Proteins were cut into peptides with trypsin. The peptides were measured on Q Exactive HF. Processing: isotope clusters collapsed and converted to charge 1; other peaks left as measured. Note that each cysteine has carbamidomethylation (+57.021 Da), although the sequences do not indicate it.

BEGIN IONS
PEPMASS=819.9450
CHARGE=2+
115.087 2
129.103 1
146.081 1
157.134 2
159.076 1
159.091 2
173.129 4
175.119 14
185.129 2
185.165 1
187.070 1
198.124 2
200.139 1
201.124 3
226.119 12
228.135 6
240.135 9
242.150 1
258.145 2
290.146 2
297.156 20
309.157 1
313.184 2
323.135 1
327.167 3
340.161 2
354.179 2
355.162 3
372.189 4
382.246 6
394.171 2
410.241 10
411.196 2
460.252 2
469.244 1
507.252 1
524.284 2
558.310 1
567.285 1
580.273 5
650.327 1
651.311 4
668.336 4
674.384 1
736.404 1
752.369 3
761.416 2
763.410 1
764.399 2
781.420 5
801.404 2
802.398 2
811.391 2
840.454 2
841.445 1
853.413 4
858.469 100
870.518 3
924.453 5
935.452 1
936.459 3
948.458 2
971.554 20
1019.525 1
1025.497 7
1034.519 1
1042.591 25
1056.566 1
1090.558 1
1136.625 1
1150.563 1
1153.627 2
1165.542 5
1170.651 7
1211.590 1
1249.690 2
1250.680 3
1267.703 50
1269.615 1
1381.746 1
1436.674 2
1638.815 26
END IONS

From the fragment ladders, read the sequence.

Precursor record: m/z 819.9450 | charge 2+ | neutral mass 1637.875 Da.

y ladder (C-terminus first), start = water + proton (19.018):
y1 175.119: +156.101 = R
y2 290.146: +115.027 = D
y4 460.252: +170.106 = a mass that would fit A + V, or G + L/I
y6 674.384: +214.132 = a mass that would fit L/I + T
y7 761.416: +87.032 = S
y8 858.469: +97.053 = P
y9 971.554: +113.085 = L/I
y10 1042.591: +71.037 = A
y11 1170.651: +128.060 = Q
y12 1267.703: +97.052 = P
y13 1381.746: +114.043 = N
Gap between the last y ion and the whole peptide (MH+): 257.14 = a mass that would fit E + K, or R + T

b ions: N-terminus first, starting mass one proton (1.007):
b 258.145: +257.138 = a mass that would fit E + K, or R + T
b 372.189: +114.044 = N
b 469.244: +97.055 = P
b 668.336: +199.092 = a mass that would fit A + Q
b 781.420: +113.084 = L/I
b 1250.680: +469.260 = a gap of unknown composition
The whole peptide (MH+ - H2O) lies 370.19 above the last b ion, matching a gap of unknown composition

Given the precursor mass, the b ion at 1250.680 and the y ion at 460.252 break bonds that are 71.04 apart: A
Given the precursor mass, the b ion at 1250.680 and the y ion at 290.146 break bonds that are 99.06 apart: V

Combined: [257.138]NPQALPS[214.132]AVDR. These steps give only the mass of each gap. Each L may be isoleucine.

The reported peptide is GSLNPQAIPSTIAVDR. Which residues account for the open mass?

The gap of 257.138 is GSL, calculated 257.138.
The gap of 214.132 is TI, calculated 214.132.
Peptide mass: 1637.874 Da (calculated).

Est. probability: 99%
Ion assignments:
175.119 y1 +R
290.146 y2 +D
460.252 y4 +AV
674.384 y6 +TI
761.416 y7 +S
858.469 y8 +P
971.554 y9 +I
1042.591 y10 +A
1170.651 y11 +Q
1267.703 y12 +P
1381.746 y13 +N
258.145 b3 +GSL
372.189 b4 +N
469.244 b5 +P
668.336 b7 +QA
781.420 b8 +I
1250.680 b13
840.454 y8-H2O
841.445 y8-NH3
1153.627 y11-NH3
1249.690 y12-H2O
240.135 b3-H2O
354.179 b4-H2O
355.162 b4-NH3
580.273 b6-NH3
650.327 b7-H2O
651.311 b7-NH3
763.410 b8-H2O
764.399 b8-NH3
157.134 AI-CO internal
173.129 SL-CO internal
185.129 AI internal
198.124 PQ-CO internal
200.139 LN-CO internal
201.124 SL internal
226.119 PQ internal
228.135 LN internal
297.156 PQA internal
340.161 NPQ internal
410.241 PQAI internal
411.196 NPQA internal